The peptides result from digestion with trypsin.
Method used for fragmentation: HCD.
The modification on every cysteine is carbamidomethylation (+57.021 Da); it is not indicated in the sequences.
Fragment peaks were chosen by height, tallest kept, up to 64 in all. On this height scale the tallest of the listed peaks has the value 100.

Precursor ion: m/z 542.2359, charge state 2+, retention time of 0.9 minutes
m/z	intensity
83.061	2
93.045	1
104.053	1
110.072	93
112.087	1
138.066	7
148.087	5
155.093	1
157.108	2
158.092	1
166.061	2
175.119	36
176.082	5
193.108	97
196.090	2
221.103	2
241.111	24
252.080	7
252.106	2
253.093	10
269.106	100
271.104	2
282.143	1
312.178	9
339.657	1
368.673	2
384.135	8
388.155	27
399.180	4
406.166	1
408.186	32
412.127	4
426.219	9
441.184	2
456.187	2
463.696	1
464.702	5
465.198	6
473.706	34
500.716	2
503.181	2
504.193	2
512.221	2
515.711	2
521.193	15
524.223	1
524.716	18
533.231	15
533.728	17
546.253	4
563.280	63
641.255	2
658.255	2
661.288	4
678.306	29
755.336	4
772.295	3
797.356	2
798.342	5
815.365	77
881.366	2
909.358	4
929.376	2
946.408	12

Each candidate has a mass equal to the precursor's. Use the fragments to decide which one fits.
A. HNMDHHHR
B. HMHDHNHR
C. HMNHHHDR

B, peptide HMHDHNHR.

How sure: 99%
Explained peaks: y1 +R = 175.12; y2 +H = 312.18; y3 +N = 426.22; y4 +H = 563.28; y4 2+ = 282.14; y5 +D = 678.31; y5 2+ = 339.66; y6 +H = 815.37; y6 2+ = 408.19; y7 +M = 946.41; y7 2+ = 473.71; b2 +HM = 269.11; b3 +H = 406.17; b4 +D = 521.19; b5 +H = 658.26; b6 +N = 772.30; b7 +H = 909.36; y1-H2O = 157.11; y1-NH3 = 158.09; y4-NH3 = 546.25; y6-H2O = 797.36; y6-NH3 = 798.34; y6-H2O 2+ = 399.18; y7-NH3 = 929.38; y7-H2O 2+ = 464.70; y7-NH3 2+ = 465.20; b3-H2O = 388.16; b4-H2O = 503.18; a2 = 241.11; precursor-H2O 2+ = 533.23; precursor-NH3 2+ = 533.73; internal-HD = 253.09; internal-MHD = 384.14; internal-HDHN = 504.19; immonium M = 104.05; immonium H = 110.07; immonium R-NH3 = 112.09